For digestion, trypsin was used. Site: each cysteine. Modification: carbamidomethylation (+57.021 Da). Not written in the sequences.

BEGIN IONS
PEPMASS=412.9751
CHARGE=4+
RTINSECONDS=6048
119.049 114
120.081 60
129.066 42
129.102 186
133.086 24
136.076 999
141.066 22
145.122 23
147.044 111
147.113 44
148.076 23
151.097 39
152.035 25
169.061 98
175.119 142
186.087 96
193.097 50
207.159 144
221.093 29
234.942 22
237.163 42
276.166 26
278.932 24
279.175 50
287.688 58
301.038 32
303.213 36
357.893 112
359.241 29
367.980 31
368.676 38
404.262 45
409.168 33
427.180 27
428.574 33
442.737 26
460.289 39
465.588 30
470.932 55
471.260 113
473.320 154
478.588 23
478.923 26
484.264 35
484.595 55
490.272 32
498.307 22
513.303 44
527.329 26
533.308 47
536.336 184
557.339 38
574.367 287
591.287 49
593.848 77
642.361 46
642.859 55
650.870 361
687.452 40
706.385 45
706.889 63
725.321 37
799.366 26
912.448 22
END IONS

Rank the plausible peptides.
YGQNDERVITGLKR
Estimated confidence: 99%

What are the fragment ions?
136.076 is imm Y, 175.119 is y1+, 186.087 is GQ internal, 193.097 is a2+, 221.093 is b2+, 237.163 is y4++, 279.175 is y5-NH3++, 287.688 is y5++, 303.213 is y2+, 357.893 is y9+++, 473.320 is y4+, 498.307 is ERVI internal, 527.329 is y9-H2O++, 536.336 is y9++, 557.339 is y5-NH3+, 574.367 is y5+, 593.848 is y10++, 642.361 is y11-NH3++, 642.859 is y11-NH3++ iso1, 650.870 is y11++, 687.452 is y6+, 706.385 is y12-NH3++, 706.889 is y12-NH3++ iso1